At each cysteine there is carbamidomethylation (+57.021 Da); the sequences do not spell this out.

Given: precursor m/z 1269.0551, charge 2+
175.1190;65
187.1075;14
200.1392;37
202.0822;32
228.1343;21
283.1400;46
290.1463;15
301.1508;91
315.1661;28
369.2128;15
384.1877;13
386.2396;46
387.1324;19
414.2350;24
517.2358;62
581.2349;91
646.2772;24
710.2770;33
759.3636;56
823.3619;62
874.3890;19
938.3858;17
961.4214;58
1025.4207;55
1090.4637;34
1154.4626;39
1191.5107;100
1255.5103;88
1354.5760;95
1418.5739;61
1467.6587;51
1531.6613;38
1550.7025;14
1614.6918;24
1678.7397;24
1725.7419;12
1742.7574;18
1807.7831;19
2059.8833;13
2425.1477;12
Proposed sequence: VSNISTEQM[Oxidation]LYTESDLEGSM[Oxidation]DR
Chance of being right: 99%
Competing matches: none found
Monoisotopic mass: 2536.0945 Da; Share of listed intensity explained: 92%; Bonds covered: 14 of 21; Neutral mass: 2536.096 Da; Residues the ladder does not order: V1-S2, S5-M9, G18-M20
Explained peaks:
175.1190;65 "y1"
187.1075;14 "b2"
200.1392;37 "internal-NI-28"
202.0822;32 "internal-SN"
228.1343;21 "internal-NI"
283.1400;46 "b3-18"
290.1463;15 "y2"
301.1508;91 "b3"
315.1661;28 "internal-SNI"
369.2128;15 "unknown"
384.1877;13 "unknown"
386.2396;46 "a4"
387.1324;19 "unknown"
414.2350;24 "b4"
517.2358;62 "y5-64"
581.2349;91 "y5"
646.2772;24 "y6-64"
710.2770;33 "y6"
759.3636;56 "y7-64"
823.3619;62 "y7"
874.3890;19 "y8-64"
938.3858;17 "y8"
961.4214;58 "y9-64"
1025.4207;55 "y9"
1090.4637;34 "y10-64"
1154.4626;39 "y10"
1191.5107;100 "y11-64"
1255.5103;88 "y11"
1354.5760;95 "y12-64"
1418.5739;61 "y12"
1467.6587;51 "y13-64"
1531.6613;38 "y13"
1550.7025;14 "unknown"
1614.6918;24 "y14-64"
1678.7397;24 "unknown"
1725.7419;12 "unknown"
1742.7574;18 "y15-64"
1807.7831;19 "unknown"
2059.8833;13 "y18-64"
2425.1477;12 "unknown"

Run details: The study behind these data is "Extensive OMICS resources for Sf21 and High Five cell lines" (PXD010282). The study covers Spodoptera frugiperda and Trichoplusia ni. Sample conditions: strain: Sf21; material: cells; extract: tryptic peptides, high pH reversed-phase prefractionated; method: MaxQuant Andromeda peak list, HCD FTMS. Proteolysis was carried out with trypsin. The software merged each recognised isotope cluster into one peak at charge 1.